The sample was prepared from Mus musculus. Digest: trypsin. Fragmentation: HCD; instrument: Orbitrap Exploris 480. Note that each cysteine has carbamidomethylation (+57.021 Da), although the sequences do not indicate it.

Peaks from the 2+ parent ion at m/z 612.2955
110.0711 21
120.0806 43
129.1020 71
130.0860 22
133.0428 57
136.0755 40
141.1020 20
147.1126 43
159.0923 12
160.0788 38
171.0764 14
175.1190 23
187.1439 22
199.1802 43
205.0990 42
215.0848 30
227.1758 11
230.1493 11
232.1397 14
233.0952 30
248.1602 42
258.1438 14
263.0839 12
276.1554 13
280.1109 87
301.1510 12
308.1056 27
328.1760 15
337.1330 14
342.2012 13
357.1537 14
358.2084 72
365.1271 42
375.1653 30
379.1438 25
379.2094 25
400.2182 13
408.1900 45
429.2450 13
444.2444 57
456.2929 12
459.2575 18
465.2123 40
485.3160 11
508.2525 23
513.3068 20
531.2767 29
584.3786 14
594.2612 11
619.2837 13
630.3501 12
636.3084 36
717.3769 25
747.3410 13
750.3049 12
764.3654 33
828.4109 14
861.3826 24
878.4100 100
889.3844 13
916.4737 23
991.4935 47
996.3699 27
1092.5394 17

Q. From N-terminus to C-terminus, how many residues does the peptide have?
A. 11 residues in total.

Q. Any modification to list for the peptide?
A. No, none to report.

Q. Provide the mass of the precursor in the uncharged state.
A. In daltons, 1222.576, from (m/z − 1.00728) × 2.

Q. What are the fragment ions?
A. y1 +K (147.1126), y2 +E (276.1554), y4 +PA (444.2444), y5 +S (531.2767), y6 +V (630.3501), y7 +S (717.3769), y9 +AQ (916.4737), b2 +CF (308.1056), b3 +A (379.1438), y1-H2O (129.1020), y1-NH3 (130.0860), y2-H2O (258.1438), y8-NH3 (828.4109), a1 (133.0428), a2 (280.1109), F immonium (120.0806)

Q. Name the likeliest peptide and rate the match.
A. CFAQSVSPAEK (probable)
Probably mixed in: MTINQQEFGR, 2+, precursor 612.30. Ions: y1 (175.1190), y2 (232.1397), b2 (233.0952), y3 (379.2094), y4 (508.2525), y5 (636.3084), y6 (764.3654), y7 (878.4100), y8 (991.4935), y9 (1092.5394)